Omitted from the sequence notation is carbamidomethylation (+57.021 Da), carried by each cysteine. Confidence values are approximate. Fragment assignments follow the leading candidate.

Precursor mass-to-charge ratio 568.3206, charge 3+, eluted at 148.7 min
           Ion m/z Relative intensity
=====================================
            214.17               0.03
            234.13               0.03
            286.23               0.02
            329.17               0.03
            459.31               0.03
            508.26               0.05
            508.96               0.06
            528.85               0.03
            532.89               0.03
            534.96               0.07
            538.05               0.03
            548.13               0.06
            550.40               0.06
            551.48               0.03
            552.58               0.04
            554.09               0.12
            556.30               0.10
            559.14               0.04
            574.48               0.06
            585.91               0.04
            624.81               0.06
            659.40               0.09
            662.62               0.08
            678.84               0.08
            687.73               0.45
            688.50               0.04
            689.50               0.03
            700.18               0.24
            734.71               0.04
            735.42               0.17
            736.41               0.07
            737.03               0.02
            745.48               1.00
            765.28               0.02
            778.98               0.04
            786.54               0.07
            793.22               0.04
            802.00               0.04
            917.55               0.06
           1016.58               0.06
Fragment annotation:
- y2, 234.13
- y5, 574.48
- y7, 786.54
- y10²⁺, 585.91
- y11²⁺, 659.40
- y13²⁺, 745.48
- y14²⁺, 802.00
- b2, 214.17
- b3, 329.17
- b8, 917.55
- b9, 1016.58
- b9²⁺, 508.96
- b13²⁺, 735.42
- b14²⁺, 778.98
- b10-H2O²⁺ or y5-H2O, 556.30
- y12²⁺ or y6, 687.73
Best hit: [+43.0058]-GIDGFRLDVINLISK
Confidence in the match: 0.85
PTMs: carbamylation on the N-terminus
Monoisotopic mass: 1701.9414 Da
Share of listed intensity explained: 63%
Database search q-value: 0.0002
Protein: Trehalose-6-phosphate hydrolase (treA, P39795)
Species: Bacillus subtilis
Observed mass: 1701.940 Da

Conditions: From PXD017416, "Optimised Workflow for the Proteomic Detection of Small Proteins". Species sampled: Bacillus subtilis subsp. subtilis str. 168. The sample: strain: 168 trp+; material: cells; extract: Lys-C digest; method: LTQ Orbitrap Elite, CID. The method of fragmentation was CID. Fragment m/z values are accurate only to about 0.5.